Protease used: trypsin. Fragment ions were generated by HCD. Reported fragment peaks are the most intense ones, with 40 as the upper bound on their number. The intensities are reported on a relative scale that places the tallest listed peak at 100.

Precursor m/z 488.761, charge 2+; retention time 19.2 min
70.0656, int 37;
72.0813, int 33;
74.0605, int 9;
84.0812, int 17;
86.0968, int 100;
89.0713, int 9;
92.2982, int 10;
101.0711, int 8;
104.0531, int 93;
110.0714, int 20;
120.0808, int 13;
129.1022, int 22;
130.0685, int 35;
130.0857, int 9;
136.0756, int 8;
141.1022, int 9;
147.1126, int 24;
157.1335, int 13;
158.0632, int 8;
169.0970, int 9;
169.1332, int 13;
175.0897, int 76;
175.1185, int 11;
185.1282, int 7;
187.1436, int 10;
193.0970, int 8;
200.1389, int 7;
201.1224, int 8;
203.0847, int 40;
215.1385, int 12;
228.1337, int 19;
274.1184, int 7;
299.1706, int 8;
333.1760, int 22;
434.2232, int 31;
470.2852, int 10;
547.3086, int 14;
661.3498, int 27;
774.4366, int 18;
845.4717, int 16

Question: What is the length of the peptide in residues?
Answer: A total of 9 residues.

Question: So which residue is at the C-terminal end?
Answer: It is lysine (K).

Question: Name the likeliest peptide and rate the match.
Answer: MALNLTGEK
P(correct): 0.99

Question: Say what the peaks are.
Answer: imm(T) (74.0605), imm(K-17) (84.0812), imm(L/I) (86.0968), imm(M) (104.0531), y1-18 (129.1022), y1-17 (130.0857), y1 (147.1126), AL-28 internal (157.1335), a2 (175.0897), AL internal (185.1282), LT-28 internal (187.1436), LN-28 internal (200.1389), b2 (203.0847), LT internal (215.1385), LN internal (228.1337), ALN internal (299.1706), y3 (333.1760), y4 (434.2232), y5 (547.3086), y6 (661.3498), y7 (774.4366), y8 (845.4717)